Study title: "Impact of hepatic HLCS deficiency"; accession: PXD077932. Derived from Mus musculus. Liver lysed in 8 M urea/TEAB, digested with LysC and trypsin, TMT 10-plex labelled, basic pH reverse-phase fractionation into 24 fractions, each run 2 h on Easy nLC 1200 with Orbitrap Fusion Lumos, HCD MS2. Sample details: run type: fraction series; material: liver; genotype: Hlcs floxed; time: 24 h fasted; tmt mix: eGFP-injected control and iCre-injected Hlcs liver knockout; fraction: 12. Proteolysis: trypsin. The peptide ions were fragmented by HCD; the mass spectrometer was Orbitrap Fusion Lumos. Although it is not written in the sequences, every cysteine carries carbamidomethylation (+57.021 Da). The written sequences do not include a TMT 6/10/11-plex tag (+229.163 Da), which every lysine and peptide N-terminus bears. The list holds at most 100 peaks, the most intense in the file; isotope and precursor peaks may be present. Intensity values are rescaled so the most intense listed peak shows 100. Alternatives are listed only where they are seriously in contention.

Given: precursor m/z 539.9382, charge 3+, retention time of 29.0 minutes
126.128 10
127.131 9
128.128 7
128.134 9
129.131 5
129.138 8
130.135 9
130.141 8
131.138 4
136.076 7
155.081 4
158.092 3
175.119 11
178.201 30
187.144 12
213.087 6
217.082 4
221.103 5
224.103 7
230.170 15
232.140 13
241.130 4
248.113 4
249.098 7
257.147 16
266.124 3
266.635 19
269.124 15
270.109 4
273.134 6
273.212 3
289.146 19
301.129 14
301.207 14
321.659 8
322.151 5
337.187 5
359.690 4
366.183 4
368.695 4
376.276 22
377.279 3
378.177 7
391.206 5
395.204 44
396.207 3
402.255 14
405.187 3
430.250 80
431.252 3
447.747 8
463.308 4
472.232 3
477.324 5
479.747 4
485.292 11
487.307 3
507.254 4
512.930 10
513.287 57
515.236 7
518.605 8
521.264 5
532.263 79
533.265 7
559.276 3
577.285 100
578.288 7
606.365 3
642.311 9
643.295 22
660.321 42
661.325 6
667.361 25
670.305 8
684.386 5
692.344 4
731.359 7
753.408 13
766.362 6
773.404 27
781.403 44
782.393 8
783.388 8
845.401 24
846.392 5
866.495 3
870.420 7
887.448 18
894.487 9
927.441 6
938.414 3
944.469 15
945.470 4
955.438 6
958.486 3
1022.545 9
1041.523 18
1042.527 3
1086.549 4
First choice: AEM(+15.99)PGNLQHYGR - 99%
Mods: oxidation on M3; Matched intensity: 75%; Bonds covered: 11 of 11; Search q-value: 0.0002; From protein: Vacuolar fusion protein CCZ1 homolog (Ccz1, Q8C1Y8); Protein's organism: Mus musculus; Observed mass: 1616.793 Da; Order not shown by the fragments: none
Explained peaks:
175.119  y1
232.140  y2
395.204  y3
532.263  y4
266.635  y4++
660.321  y5
773.404  y6
887.448  y7
944.469  y8
1041.523  y9
521.264  y9++
301.207  b1
430.250  b2
577.285  b3
731.359  b5
845.401  b6
958.486  b7
1086.549  b8
158.092  y1-NH3
378.177  y3-NH3
515.236  y4-NH3
643.295  y5-NH3
322.151  y5-NH3++
870.420  y7-NH3
927.441  y8-NH3
513.287  b3-CH4SO
559.276  b3-H2O
667.361  b5-CH4SO
781.403  b6-CH4SO
894.487  b7-CH4SO
1022.545  b8-CH4SO
273.212  a1
402.255  a2
518.605  precursor-CH4SO+++
155.081  int PG
266.124  int QH
269.124  int PGN
273.134  int HY-CO
301.129  int HY
136.076  Imm-Y
230.170  intact tag
126.128  reporter ion
127.131  reporter ion
128.128  reporter ion
128.134  reporter ion
129.131  reporter ion
129.138  reporter ion
130.135  reporter ion
130.141  reporter ion
131.138  reporter ion
396.207  y3 M+1
431.252  b2 M+1
533.265  y4 M+1
578.288  b3 M+1
661.325  y5 M+1
945.470  y8 M+1
1042.527  y9 M+1